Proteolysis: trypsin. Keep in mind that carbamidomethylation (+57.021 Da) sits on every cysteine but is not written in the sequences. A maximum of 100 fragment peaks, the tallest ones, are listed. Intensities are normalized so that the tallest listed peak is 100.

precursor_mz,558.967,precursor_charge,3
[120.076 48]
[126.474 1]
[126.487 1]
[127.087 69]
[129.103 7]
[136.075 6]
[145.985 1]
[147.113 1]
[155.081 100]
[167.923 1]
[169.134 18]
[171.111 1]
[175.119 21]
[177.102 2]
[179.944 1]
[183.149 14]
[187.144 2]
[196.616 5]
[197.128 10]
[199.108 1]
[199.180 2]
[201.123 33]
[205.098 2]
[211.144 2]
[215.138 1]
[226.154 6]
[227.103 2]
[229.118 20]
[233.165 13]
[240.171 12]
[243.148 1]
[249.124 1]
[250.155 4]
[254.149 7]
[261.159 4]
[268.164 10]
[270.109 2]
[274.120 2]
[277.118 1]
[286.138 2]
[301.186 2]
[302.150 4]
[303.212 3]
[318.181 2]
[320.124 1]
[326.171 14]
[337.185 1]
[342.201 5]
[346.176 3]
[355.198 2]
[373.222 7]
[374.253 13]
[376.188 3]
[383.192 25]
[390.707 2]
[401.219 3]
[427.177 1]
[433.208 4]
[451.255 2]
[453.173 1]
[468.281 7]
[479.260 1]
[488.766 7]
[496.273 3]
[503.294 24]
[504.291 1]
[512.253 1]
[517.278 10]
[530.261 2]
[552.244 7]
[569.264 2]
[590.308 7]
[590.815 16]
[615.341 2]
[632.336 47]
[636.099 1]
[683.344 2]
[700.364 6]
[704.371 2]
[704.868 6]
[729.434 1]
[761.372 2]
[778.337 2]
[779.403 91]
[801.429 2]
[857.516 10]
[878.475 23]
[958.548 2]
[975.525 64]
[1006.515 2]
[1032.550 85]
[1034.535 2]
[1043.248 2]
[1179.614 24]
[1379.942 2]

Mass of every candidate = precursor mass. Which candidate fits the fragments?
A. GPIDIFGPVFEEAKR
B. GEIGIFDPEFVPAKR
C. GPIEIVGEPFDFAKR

A = GPIDIFGPVFEEAKR. Count of matched b and y ions: 17 for A, 3 for B and 7 for C.

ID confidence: confident, 99%
Peaks accounted for:
y1 175.119
y2 303.212
y3 374.253
y4 503.294
y5 632.336
y6 779.403
y7 878.475
y8 975.525
y9 1032.550
y10 1179.614
y10++ 590.308
y12++ 704.371
b2 155.081
b3 268.164
b4 383.192
b5 496.273
b7 700.364
y4-H2O++ 243.148
y8-H2O++ 479.260
b3-H2O 250.155
a2 127.087
a3 240.171
a4 355.198
a5 468.281
internal PV-CO 169.134
internal FG-CO 177.102
internal PI-CO 183.149
internal PV 197.128
internal ID-CO 201.123
internal FG 205.098
internal PI 211.144
internal ID 229.118
internal IF-CO 233.165
internal FE-CO 249.124
internal GPV 254.149
internal IF 261.159
internal FE 277.118
internal FGP 302.150
internal IFG 318.181
internal PID 326.171
internal IDI 342.201
internal DIF 376.188
internal FGPV 401.219
internal DIFG 433.208